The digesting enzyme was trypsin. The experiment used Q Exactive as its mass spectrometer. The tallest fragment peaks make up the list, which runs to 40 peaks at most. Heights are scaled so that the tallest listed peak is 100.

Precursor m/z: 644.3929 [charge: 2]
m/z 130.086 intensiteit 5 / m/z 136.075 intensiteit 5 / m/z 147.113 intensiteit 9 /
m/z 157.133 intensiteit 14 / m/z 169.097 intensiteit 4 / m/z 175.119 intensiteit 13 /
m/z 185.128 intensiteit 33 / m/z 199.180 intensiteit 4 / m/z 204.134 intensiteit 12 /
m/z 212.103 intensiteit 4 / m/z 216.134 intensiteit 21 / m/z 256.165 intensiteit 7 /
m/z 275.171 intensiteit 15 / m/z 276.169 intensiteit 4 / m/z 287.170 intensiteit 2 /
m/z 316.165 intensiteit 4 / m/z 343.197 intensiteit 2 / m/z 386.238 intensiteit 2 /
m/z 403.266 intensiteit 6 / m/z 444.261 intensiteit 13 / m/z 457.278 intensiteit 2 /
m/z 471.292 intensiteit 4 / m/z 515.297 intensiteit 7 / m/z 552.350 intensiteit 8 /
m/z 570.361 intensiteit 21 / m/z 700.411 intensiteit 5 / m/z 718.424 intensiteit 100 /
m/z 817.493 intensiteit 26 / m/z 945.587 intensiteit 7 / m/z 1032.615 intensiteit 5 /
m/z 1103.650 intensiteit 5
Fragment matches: 147.113 y1 +K, 204.134 y2 +G, 275.171 y3 +A, 403.266 y4 +K, 718.424 y7 +PAF, 817.493 y8 +V, 945.587 y9 +K, 1032.615 y10 +S, 1103.650 y11 +A, 185.128 b2 +IA, 256.165 b3 +A, 343.197 b4 +S, 471.292 b5 +K, 570.361 b6 +V, 130.086 y1-NH3, 386.238 y4-NH3, 552.350 b6-H2O, 157.133 a2, 169.097 PA internal, 216.134 SK internal, 276.169 FK internal, 287.170 ASK internal, 316.165 PAF internal, 444.261 PAFK internal, 515.297 PAFKA internal
Candidates, best first:
- IAASKVPAFKAGK (firm)
Theoretical neutral mass: 1286.7711 Da
Precursor mass error: +0.1 ppm
Matched intensity: 91%
Bond coverage: 9 of 12
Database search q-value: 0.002
Order not fixed by the main ion series: I1-A2, P7-F9